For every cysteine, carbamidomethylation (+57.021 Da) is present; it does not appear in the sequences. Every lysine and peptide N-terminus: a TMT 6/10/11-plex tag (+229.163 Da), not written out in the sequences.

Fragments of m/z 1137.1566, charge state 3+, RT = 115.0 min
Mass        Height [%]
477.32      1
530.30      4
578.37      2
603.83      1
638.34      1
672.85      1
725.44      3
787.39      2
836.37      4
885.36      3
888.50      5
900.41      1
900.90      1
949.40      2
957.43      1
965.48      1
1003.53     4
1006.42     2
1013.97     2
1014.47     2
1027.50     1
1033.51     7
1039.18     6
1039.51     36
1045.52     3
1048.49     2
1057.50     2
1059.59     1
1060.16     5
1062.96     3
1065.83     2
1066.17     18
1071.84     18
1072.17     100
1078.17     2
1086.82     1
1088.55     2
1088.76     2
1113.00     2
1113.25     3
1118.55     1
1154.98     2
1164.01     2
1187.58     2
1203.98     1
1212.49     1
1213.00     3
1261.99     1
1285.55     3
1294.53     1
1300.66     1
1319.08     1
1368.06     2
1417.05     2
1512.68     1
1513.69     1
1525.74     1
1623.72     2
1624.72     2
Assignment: NKENDFS(+79.97)S(+79.97)NDQNIS(+79.97)DDYFTTK
Probability: 0.98
Competing matches: none found
Formula: C128[13C]12H215N31[15N]3O58P3
Theoretical neutral mass: 3408.4446 Da
Cleavages seen: 12 of 20
Neutral mass: 3408.448 Da
Order not fixed by the main ion series: N1-D5, S7-D10, T20-K21
Matched peaks: 888.50 y5, 1003.53 y6, 530.30 b5^2+, 836.37 b10-98^2+, 885.36 b10^2+, 1213.00 b16-98^2+ iso1, 1285.55 y8, 1062.96 b13^2+, 725.44 y4, 1014.47 b13-98^2+ iso1, 1187.58 y8-98, 1624.72 y11-17 iso1, 949.40 b11^2+, 1623.72 y11-17, 578.37 y3, 1006.42 b12^2+, 1154.98 b15-98^2+, 1013.97 b13-98^2+, 1300.66 y9-98, 638.34 b7-98^2+, 1059.59 b5, 1212.49 b16-98^2+, 900.90 b11-98^2+ iso1, 1118.55 y7, 1513.69 y10 iso1, 1512.68 y10, 603.83 b6^2+, 1203.98 b15^2+, 957.43 b12-98^2+, 477.32 y2, 900.41 b11-98^2+

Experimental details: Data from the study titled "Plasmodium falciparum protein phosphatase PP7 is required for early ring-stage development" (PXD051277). The sample under study is from Plasmodium falciparum 3D7. Sample conditions: strain: 3D7 DiCre PP7-HA:loxP; material: schizonts (saponin-lysed parasite pellet); medium: RPMI 1640 with Albumax II in human erythrocytes; extract: SMOAC phosphopeptide enrichment, basic reversed-phase fractionation; tmt channels: vehicle (DMSO) vs rapamycin-induced PP7 disruption, 5 each; fraction: fraction 4. Digestion protease: trypsin. The peptide ions were fragmented by CID; the mass spectrometer was Orbitrap Eclipse.